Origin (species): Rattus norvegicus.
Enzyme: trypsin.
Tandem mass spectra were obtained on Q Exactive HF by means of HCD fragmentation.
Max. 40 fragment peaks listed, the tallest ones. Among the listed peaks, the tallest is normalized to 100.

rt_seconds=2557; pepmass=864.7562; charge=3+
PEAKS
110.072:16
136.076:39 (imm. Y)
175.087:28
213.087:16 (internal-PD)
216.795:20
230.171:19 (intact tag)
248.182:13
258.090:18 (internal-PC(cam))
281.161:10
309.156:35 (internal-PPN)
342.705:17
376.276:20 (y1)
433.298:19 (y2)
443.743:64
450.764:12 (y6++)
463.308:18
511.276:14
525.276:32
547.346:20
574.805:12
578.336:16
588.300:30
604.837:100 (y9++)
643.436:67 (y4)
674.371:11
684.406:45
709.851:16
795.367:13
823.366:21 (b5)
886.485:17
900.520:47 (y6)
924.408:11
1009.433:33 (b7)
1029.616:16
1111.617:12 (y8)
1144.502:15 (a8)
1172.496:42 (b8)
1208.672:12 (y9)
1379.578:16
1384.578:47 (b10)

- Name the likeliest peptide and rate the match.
  1. (tmt)-DFSEDQ(deam)GYPDPPNPC(cam)PLGK(tmt), probability 0.85
2. something unlisted, probability 0.15

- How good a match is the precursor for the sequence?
  From the calculated m/z, 864.7491, an error of +8.2 ppm follows.

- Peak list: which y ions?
  y1, y2, y4, y6, y8 and y9.